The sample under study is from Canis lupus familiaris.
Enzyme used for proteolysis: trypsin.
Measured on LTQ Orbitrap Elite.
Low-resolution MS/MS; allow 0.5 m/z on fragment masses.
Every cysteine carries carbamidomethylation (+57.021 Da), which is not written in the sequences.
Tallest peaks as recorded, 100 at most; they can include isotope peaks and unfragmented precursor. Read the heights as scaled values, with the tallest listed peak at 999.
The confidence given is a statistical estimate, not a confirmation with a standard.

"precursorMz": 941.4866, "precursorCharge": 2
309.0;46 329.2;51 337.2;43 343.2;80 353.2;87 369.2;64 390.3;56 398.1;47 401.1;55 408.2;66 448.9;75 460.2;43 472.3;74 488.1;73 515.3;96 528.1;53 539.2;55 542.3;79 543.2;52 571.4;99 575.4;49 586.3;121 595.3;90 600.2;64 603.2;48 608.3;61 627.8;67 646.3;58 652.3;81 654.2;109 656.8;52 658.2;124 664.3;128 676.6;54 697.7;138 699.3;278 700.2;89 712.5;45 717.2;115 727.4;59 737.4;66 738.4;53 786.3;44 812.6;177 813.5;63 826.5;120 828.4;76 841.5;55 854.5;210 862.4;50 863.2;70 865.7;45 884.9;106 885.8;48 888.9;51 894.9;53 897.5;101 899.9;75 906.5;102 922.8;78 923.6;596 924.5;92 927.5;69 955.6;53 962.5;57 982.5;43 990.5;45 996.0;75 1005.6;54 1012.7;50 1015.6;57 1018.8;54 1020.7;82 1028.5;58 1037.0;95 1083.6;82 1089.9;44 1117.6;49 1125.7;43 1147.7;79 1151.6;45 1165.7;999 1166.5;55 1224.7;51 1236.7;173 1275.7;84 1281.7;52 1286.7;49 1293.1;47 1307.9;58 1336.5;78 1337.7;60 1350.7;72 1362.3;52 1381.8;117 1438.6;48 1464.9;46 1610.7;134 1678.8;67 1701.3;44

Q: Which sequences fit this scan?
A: {"TEESQAAPLTPVSEAVPR": "very high"}

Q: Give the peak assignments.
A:
y3-H2O 353.2
y5 571.4
b5 575.4
b6 646.3
y13²⁺ 654.2
y6 658.2
b7-H2O 699.3
b7 717.2
a8 786.3
y16²⁺ 826.5
y8 854.5
b9 927.5
y9 955.6
b10 1028.5
y11-H2O 1147.7
y11 1165.7
b12 1224.7
y12 1236.7
y13 1307.9
b16 1610.7

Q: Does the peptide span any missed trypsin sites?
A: Zero.

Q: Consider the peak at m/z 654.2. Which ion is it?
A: m/z 654.2, ion y13²⁺, the last 13 residues (AAPLTPVSEAVPR), charge 2+.

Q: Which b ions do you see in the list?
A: b5, b6, b7, b9, b10, b12 and b16.